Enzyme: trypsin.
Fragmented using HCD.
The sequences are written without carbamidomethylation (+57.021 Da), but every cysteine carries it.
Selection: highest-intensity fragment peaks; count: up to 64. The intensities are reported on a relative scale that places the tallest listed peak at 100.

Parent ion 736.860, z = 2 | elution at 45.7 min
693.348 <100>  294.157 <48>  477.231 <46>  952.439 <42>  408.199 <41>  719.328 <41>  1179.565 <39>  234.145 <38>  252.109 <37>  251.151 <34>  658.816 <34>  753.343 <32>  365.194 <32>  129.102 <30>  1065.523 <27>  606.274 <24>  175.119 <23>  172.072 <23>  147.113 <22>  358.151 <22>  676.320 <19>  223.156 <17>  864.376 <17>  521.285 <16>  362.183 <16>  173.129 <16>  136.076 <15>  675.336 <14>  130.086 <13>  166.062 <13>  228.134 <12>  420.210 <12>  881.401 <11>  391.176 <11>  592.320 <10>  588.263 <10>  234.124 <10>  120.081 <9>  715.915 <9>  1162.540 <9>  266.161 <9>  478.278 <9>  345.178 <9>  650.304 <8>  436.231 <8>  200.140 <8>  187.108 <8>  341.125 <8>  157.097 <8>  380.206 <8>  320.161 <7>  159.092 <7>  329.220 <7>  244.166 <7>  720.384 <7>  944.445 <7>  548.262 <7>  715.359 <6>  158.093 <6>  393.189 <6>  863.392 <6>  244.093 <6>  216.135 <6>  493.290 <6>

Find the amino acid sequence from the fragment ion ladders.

Precursor neutral mass is 1471.705 Da (m/z 736.860, charge state 2+).

In the y series, reading runs from the C-terminus and begins at water plus a proton (19.018):
y1 147.113: +128.095 = K
y2 234.145: +87.032 = S
y ion 420.210: +186.065 = a gap consistent with W, or A + D, or E + G
y ion 477.231: +57.021 = G
y ion 606.274: +129.043 = E
y ion 753.343: +147.069 = F
y ion 881.401: +128.058 = Q
y ion 952.439: +71.038 = A
y ion 1065.523: +113.084 = L/I
y ion 1179.565: +114.042 = N
Beyond the last y ion, up to the whole peptide (MH+): 293.15 = a gap consistent with H + R

The b series goes from the N-terminus, and its starting value is a proton (1.007):
b ion 157.097: +156.090 = a gap consistent with R, or G + V
b ion 294.157: +137.060 = H
b ion 408.199: +114.042 = N
b ion 521.285: +113.086 = L/I
b ion 592.320: +71.035 = A
b ion 720.384: +128.064 = Q

Together the steps give (156.090 Da)HNLAQFEG(186.065 Da)SK, with each open stretch written as its mass. Each L may be isoleucine.

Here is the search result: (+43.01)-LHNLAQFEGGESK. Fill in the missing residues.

(+43.01)-L accounts for the 156.090 gap (calc. 156.090).
GE accounts for the 186.065 gap (calc. 186.064).
The whole peptide comes to 1471.706 Da, against 1471.705 measured.

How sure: 0.99
Fragment assignments: 120.08 [immonium F] | 129.10 [a1] | 130.09 [y1-NH3] | 147.11 [y1] | 157.10 [b1] | 200.14 [internal-NL-CO] | 216.14 [y2-H2O] | 228.13 [internal-NL] | 234.15 [y2] | 244.09 [internal-EGG] | 252.11 [internal-HN] | 266.16 [a2] | 294.16 [b2] | 345.18 [y3-H2O] | 365.19 [internal-HNL] | 380.21 [a3] | 391.18 [b3-NH3] | 408.20 [b3] | 420.21 [y4] | 436.23 [internal-HNLA] | 477.23 [y5] | 493.29 [a4] | 521.29 [b4] | 588.26 [y6-H2O] | 592.32 [b5] | 606.27 [y6] | 650.30 [y12-NH3 2+] | 658.82 [y12 2+] | 720.38 [b6] | 753.34 [y7] | 863.39 [y8-H2O] | 864.38 [y8-NH3] | 881.40 [y8] | 952.44 [y9] | 1065.52 [y10] | 1162.54 [y11-NH3] | 1179.57 [y11]